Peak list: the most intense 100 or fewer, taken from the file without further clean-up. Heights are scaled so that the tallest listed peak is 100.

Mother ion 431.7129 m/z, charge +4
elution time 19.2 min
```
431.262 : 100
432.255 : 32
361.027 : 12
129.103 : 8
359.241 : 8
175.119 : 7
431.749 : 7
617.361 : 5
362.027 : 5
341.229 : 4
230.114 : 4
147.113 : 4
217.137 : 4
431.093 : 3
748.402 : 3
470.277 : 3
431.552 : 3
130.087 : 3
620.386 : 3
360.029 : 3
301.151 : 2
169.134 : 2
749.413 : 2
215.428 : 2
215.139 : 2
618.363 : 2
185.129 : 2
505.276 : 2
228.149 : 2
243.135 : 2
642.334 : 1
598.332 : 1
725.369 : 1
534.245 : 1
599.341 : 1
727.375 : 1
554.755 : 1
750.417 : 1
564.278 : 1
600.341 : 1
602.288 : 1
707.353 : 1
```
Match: RALEQEAHM[Oxidation]HSTAAR
Conf.: high
Modified residues: oxidation on M9
Elemental formula: C69H114N26O24S
Theoretical neutral mass: 1722.8220 Da
Precursor error: +0.3 ppm
Explained intensity: 10%
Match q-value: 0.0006
Taxon: Mus musculus
Neutral mass: 1722.822 Da
Order not shown by the fragments: R1-A2, A7-M9, S11-A14
Ion assignments:
| m/z | ion |
|---|---|
| 175.12 | y1 |
| 341.23 | b3 |
| 470.28 | b4 |
| 505.28 | y5 |
| 228.15 | b2 |
| 642.33 | y6 |
| 598.33 | b5 |
| 725.37 | y7-CH4SO |
| 599.34 | b5 isotope |
| 727.38 | b6 |
| 554.76 | y10-H2O 2+ |
| 600.34 | b5 2nd isotope |

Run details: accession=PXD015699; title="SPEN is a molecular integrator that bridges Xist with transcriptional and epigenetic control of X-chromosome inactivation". The biological material was derived from Mus musculus. Sample conditions: material: nuclear extract; extract: GFP-trap immunoprecipitate. Digestion of the proteins employed trypsin. Spectra were acquired by HCD fragmentation; the instrument was Q Exactive HF-X.